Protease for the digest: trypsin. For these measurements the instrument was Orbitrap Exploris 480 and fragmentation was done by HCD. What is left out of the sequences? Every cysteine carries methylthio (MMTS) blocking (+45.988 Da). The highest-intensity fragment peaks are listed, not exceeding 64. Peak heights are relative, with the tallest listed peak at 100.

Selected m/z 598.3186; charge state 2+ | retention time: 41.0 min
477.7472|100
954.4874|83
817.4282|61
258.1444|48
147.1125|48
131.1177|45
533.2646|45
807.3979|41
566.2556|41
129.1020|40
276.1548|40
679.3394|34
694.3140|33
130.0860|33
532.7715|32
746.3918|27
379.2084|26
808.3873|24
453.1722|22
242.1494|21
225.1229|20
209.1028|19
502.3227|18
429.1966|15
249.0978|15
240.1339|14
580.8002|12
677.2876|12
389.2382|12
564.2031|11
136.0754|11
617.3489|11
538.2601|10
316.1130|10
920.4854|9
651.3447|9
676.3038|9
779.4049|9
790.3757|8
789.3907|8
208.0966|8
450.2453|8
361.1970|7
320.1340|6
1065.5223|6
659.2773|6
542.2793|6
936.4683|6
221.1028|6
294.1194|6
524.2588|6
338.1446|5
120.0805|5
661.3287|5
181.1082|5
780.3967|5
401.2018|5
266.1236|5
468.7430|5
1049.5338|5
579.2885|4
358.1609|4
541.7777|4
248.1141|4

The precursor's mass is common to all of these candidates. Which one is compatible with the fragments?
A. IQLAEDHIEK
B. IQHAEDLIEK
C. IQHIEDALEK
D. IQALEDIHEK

Answer: B
Ion types: b and y; matched: 10 for A, 18 for B, 12 for C and 8 for D.

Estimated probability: 0.99
Fragment annotation: [(129.1020, "y1-H2O"), (130.0860, "y1-NH3"), (147.1125, "y1"), (181.1082, "int. HA-CO"), (209.1028, "int. HA"), (225.1229, "b2-NH3"), (242.1494, "b2"), (258.1444, "y2-H2O"), (266.1236, "int. QH"), (276.1548, "y2"), (316.1130, "int. AED"), (320.1340, "int. HAE-H2O"), (338.1446, "int. HAE"), (358.1609, "int. EDL"), (361.1970, "b3-H2O"), (379.2084, "b3"), (389.2382, "y3"), (429.1966, "int. AEDL"), (450.2453, "b4"), (453.1722, "int. HAED"), (468.7430, "y8-H2O++"), (477.7472, "y8++"), (502.3227, "y4"), (532.7715, "y9-H2O++"), (533.2646, "y9-NH3++"), (541.7777, "y9++"), (579.2885, "b5"), (617.3489, "y5"), (676.3038, "b6-H2O"), (677.2876, "b6-NH3"), (694.3140, "b6"), (746.3918, "y6"), (779.4049, "a7"), (789.3907, "b7-H2O"), (790.3757, "b7-NH3"), (807.3979, "b7"), (817.4282, "y7"), (920.4854, "b8"), (936.4683, "y8-H2O"), (954.4874, "y8"), (1049.5338, "b9"), (1065.5223, "y9-NH3")]